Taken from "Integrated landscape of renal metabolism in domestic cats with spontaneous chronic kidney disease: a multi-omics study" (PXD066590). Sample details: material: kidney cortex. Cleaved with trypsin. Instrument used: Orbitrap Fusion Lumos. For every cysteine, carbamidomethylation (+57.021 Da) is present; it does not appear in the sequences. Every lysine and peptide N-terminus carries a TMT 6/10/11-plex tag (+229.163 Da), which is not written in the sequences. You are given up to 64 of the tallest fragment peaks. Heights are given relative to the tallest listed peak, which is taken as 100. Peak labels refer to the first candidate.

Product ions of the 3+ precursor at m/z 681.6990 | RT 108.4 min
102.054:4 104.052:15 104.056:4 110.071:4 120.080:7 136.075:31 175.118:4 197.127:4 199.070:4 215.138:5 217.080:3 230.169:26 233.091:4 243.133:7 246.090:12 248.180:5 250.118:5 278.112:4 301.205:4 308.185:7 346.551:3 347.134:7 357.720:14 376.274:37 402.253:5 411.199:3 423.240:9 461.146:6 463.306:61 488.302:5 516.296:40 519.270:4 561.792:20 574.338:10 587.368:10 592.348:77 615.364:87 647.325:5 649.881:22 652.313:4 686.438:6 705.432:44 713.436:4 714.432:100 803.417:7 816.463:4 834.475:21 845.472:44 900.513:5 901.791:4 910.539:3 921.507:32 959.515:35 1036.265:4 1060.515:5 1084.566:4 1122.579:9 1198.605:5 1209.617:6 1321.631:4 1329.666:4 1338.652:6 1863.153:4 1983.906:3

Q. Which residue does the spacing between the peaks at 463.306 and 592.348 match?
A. The two peaks differ by 129.042; this matches glutamate (E), residue mass 129.043.

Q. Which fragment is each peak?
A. 376.274 y1; 463.306 y2; 592.348 y3; 705.432 y4; 834.475 y5; 921.507 y6; 1084.566 y7; 1198.605 y8; 301.205 b1; 402.253 b2; 516.296 b3; 615.364 b4; 714.432 b5; 845.472 b6; 959.515 b7; 1122.579 b8; 1209.617 b9; 1338.652 b10; 574.338 y3-H2O; 816.463 y5-H2O; 1321.631 b10-NH3; 488.302 a3; 587.368 a4; 686.438 a5; 199.070 SE-H2O internal; 215.138 EI-CO internal; 217.080 SE internal; 243.133 EI internal; 246.090 MN internal; 250.118 NY-CO internal; 278.112 NY internal; 102.054 immonium E; 104.052 immonium M; 136.075 immonium Y; 230.169 tag ion

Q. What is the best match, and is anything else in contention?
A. {"ATNVVMNYSEIESK": "99%"}